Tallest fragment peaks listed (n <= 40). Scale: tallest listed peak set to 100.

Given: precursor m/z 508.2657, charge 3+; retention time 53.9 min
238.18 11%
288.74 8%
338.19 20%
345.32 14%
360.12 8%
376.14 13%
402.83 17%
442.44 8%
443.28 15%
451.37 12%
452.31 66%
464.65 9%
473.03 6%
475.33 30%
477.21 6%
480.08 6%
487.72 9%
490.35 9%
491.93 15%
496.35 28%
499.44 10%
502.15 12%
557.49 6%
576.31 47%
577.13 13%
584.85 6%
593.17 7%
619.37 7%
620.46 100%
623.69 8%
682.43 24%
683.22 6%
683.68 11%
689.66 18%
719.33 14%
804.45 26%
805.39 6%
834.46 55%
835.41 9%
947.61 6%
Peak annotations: 338.19 y2 | 475.33 y3 | 238.18 y3++ | 576.31 y4 | 288.74 y4++ | 345.32 y5++ | 804.45 y6 | 402.83 y6++ | 452.31 y7++ | 620.46 b3 | 719.33 b4 | 834.46 b5 | 947.61 b6 | 443.28 y7-H2O++ | 477.21 a2 | 577.13 y4 isotope | 805.39 y6 isotope | 835.41 b5 isotope
Call: [TMTpro]-AEDVDLTHYR (confidence 99%)
Molecular formula: C60[13C]7H104N16[15N]2O22
Theoretical neutral mass: 1521.7748 Da
Explained intensity: 66%
Bonds covered: 6 of 9
Species: Mus musculus
Peptide ends: one end was not made by the enzyme
Order not shown by the fragments: A1-D3, Y9-R10

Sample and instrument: Species of origin: Mus musculus. Protease used: trypsin. The mass spectrometer used was Orbitrap Eclipse, with CID as the fragmentation method. Fragments were measured at unit resolution, so match them within 0.5 m/z.